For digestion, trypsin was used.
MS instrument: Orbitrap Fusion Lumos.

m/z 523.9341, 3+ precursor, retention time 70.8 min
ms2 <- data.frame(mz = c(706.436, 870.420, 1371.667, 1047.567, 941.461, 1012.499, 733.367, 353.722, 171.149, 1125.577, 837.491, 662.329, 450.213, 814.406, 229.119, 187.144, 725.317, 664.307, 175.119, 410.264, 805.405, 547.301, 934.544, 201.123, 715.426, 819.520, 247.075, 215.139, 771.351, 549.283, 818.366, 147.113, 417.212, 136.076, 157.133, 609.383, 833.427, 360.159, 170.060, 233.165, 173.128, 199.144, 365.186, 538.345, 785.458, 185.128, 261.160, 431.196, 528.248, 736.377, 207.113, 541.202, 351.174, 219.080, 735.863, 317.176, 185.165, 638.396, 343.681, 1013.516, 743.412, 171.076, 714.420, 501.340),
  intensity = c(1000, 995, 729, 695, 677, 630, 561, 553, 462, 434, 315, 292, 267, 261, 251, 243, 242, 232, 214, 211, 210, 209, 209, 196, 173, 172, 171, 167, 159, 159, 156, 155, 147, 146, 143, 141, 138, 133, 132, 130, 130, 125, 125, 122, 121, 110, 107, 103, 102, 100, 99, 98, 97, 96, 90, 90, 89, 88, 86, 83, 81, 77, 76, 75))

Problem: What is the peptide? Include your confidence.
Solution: VVDMLAAHADLVC[Carbamidomethyl]R
How sure: almost certain, 99%

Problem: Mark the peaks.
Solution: 171.149 a2, 175.119 y1, 199.144 b2, 360.159 int(DML), 431.196 int(DMLA), 547.301 y4, 662.329 y5, 733.367 y6, 735.863 y13 2+, 870.420 y7, 941.461 y8, 1012.499 y9, 1125.577 y10